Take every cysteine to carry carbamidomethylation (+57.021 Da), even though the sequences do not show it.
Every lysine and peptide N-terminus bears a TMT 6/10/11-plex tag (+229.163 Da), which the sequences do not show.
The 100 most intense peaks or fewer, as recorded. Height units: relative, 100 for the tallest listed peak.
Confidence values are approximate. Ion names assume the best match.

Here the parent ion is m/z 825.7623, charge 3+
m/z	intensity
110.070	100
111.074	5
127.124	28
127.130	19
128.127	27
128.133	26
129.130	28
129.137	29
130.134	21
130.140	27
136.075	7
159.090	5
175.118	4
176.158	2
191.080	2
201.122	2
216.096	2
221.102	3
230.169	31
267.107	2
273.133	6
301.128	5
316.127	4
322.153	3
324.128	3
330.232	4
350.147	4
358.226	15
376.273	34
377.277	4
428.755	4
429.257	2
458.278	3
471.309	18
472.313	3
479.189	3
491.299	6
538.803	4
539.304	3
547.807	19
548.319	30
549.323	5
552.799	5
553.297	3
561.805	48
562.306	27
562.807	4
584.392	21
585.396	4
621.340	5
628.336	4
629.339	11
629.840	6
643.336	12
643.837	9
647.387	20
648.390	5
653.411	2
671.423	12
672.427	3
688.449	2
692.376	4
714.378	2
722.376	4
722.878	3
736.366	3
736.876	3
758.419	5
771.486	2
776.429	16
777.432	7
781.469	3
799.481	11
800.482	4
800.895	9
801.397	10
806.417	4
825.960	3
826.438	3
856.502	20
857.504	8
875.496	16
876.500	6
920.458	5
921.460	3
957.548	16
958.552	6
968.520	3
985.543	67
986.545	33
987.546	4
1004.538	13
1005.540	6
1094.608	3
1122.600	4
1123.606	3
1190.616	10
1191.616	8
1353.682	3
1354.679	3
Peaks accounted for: 376.273 is y1 +K, 491.299 is y2 +D, 548.319 is y3 +G, 647.387 is y4 +V, 776.429 is y5 +E, 875.496 is y6 +V, 1004.538 is y7 +E, 1190.616 is y8 +W, 1353.682 is y9 +Y, 358.226 is b1 +Q, 471.309 is b2 +L, 584.392 is b3 +L, 671.423 is b4 +S, 799.481 is b5 +Q, 856.502 is b6 +G, 985.543 is b7 +E, 1122.600 is b8 +H, 561.805 is b8^2, 643.336 is b9^2 +Y, 800.895 is b11^2 +WE, 758.419 is y5-H2O, 653.411 is b4-H2O, 781.469 is b5-H2O, 968.520 is b7-NH3, 552.799 is b8-H2O^2, 330.232 is a1, 771.486 is a5, 957.548 is a7, 1094.608 is a8, 201.122 is int. LS, 216.096 is int. SQ, 267.107 is int. EH, 273.133 is int. HY-CO, 301.128 is int. HY, 316.127 is int. WE, 322.153 is int. YW-CO, 324.128 is int. GEH, 350.147 is int. YW, 479.189 is int. YWE, 110.070 is imm. H, 136.075 is imm. Y, 159.090 is imm. W, 230.169 is tag ion, 127.124 is reporter ion, 127.130 is reporter ion, 128.127 is reporter ion, 128.133 is reporter ion, 129.130 is reporter ion, 129.137 is reporter ion, 130.134 is reporter ion, 130.140 is reporter ion, 111.074 is imm. H isotope, 377.277 is y1 isotope, 472.313 is b2 isotope, 549.323 is y3 isotope, 553.297 is b8-H2O^2 isotope, 562.306 is b8^2 isotope, 562.807 is b8^2 2nd isotope, 585.396 is b3 isotope, 643.837 is b9^2 isotope, 648.390 is y4 isotope, 672.427 is b4 isotope, 777.432 is y5 isotope, 800.482 is b5 isotope, 801.397 is b11^2 isotope, 857.504 is b6 isotope, 876.500 is y6 isotope, 958.552 is a7 isotope, 986.545 is b7 isotope, 987.546 is b7 2nd isotope, 1005.540 is y7 isotope, 1123.606 is b8 isotope, 1191.616 is y8 isotope, 1354.679 is y9 isotope
Top hit: QLLSQGEHYWEVEVGDK
Confidence: very high, 99%
Modifications: only the fixed ones
Chemical formula: C106[13C]8H173N25[15N]2O34
Calculated mass: 2474.2847 Da
Precursor mass error: -7.9 ppm
Matched intensity: 90%
Residues the ladder does not order: none

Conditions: The proteins underwent trypsin digestion. Fragmentation method: HCD.